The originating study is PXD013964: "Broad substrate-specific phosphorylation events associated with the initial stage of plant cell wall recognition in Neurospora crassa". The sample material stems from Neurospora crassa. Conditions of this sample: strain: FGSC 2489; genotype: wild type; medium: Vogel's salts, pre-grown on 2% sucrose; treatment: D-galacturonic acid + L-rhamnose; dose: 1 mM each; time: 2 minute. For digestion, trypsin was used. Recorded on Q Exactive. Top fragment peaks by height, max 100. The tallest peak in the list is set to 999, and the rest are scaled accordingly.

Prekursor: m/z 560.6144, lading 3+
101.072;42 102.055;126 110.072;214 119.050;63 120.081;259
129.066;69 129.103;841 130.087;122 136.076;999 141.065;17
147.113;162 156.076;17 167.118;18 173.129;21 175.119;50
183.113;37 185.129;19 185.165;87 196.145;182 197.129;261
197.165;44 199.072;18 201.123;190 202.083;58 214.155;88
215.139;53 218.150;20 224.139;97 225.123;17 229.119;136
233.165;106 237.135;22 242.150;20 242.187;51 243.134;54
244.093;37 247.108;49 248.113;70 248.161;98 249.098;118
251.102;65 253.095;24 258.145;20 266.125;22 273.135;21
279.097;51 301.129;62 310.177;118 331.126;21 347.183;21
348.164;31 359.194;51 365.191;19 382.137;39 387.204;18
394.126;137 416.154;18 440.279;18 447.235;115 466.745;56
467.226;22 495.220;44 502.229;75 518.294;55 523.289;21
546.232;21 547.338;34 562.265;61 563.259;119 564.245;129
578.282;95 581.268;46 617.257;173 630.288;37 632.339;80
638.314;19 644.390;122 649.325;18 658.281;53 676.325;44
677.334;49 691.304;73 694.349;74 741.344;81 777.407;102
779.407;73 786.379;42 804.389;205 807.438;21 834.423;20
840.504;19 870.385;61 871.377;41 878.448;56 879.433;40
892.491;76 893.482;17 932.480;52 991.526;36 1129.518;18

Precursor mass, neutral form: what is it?
First m/z − 1.00728, then × 3: 1678.821 Da.

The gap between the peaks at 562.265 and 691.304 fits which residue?
Gap of 129.039 observed, consistent with residue mass 129.043 for glutamate (E).

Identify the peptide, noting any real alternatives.
* QLYDDLKLEDHYK (0.99)

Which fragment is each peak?
* 136.076 = imm(Y)
* 129.103 = y1-H2O
* 110.072 = imm(H)
* 804.389 = y6
* 617.257 = b5-H2O
* 147.113 = y1
* 394.126 = internal-YDD
* 102.055 = imm(E)
* 130.087 = y1-NH3
* 310.177 = y2
* 447.235 = y3
* 224.139 = b2-H2O
* 214.155 = a2
* 502.229 = b4-H2O
* 691.304 = y5
* 562.265 = y4
* 466.745 = y7 2+
* 932.480 = y7
* 495.220 = internal-LEDH
* 101.072 = a1
* 786.379 = y6-H2O
* 382.137 = internal-EDH
* 523.289 = y8 2+
* 242.150 = b2
* 638.314 = y10 2+
* 387.204 = b3-H2O
* 416.154 = internal-DHY
* 225.123 = b2-NH3